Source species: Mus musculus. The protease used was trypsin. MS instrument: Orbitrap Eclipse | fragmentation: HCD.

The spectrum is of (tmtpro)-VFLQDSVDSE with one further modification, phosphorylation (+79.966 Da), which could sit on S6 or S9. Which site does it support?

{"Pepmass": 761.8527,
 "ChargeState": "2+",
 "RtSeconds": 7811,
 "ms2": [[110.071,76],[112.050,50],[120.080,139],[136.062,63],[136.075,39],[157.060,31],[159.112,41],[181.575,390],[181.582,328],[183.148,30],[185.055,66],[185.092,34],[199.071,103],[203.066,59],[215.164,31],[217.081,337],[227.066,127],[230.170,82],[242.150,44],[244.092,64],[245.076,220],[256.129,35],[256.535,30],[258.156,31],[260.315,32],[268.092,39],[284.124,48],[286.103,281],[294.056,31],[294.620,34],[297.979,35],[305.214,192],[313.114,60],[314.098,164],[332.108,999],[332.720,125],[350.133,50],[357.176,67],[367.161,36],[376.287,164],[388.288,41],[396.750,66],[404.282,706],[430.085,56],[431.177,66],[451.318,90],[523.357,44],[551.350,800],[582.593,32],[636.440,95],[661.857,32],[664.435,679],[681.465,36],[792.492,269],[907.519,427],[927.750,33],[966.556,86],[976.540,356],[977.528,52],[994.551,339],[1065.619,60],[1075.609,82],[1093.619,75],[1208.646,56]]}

The observation of y3 at 430.085, b6 at 994.551 and b7 at 1093.619 is consistent with S9 and inconsistent with S6. The site turns out to be S9: (tmtpro)-VFLQDSVDS(ph)E.

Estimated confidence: 0.99
What each peak is: 332.11 = y3-H3PO4 | 551.35 = b2 | 404.28 = b1 | 664.44 = b3 | 907.52 = b5 | 976.54 = b6-H2O | 994.55 = b6 | 217.08 = y2-H3PO4 | 792.49 = b4 | 305.21 = tag ion | 376.29 = a1 | 120.08 = imm. F | 636.44 = a3 | 966.56 = a6 | 1075.61 = b7-H2O | 1093.62 = b7 | 357.18 = internal LQD | 185.06 = internal DS-H2O | 431.18 = y4-H3PO4 | 244.09 = internal QD | 1065.62 = a7 | 203.07 = internal DS | 430.09 = y3 | 1208.65 = b8 | 977.53 = b6-NH3 | 523.36 = a2 | 242.15 = internal LQ